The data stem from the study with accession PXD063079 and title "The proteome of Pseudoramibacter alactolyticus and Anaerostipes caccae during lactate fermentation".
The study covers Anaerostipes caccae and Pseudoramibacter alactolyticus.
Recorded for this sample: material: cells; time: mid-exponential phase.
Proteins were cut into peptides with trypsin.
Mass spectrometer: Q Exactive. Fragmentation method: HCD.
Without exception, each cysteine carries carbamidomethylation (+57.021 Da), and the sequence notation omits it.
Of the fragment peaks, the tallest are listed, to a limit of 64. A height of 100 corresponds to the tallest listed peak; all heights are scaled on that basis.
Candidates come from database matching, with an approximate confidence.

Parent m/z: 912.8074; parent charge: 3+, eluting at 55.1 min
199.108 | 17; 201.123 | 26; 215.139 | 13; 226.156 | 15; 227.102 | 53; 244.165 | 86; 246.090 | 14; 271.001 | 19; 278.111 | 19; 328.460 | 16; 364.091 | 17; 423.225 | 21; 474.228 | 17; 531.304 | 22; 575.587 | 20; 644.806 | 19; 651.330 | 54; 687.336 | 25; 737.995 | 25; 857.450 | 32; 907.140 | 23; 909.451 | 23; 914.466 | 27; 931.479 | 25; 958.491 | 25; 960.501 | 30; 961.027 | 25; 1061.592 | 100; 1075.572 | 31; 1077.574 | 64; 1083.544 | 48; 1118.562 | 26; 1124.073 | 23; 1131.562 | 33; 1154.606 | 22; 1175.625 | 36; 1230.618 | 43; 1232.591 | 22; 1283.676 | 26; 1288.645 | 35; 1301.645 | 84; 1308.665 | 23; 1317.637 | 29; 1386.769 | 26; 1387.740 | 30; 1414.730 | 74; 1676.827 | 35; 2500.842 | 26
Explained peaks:
* 244.165 = y2
* 1061.592 = y9
* 531.304 = y9^2
* 1175.625 = y10
* 1075.572 = y18^2
* 474.228 = b5
* 857.450 = b8
* 1083.544 = b10
* 1230.618 = b11
* 1301.645 = b12
* 651.330 = b12^2
* 1414.730 = b13
* 226.156 = y2-H2O
* 931.479 = y16-H2O^2
* 1131.562 = b20-NH3^2
* 907.140 = precursor-NH3^3
* 199.108 = internal PE-CO
* 201.123 = internal LS
* 215.139 = internal LT
* 227.102 = internal PE
Interpretation: GLSTDLNRPEFAIM[Oxidation]NPELTYTLPK
Certainty: fairly confident
Modifications: oxidation on M14; Chemical formula: C122H194N30O39S; Calculated monoisotopic mass: 2735.3840 Da; Neutral mass: 2735.400 Da; Residues whose order the peaks leave open: G1-D5, N7-R8, P9-E10, P16-L22, P23-K24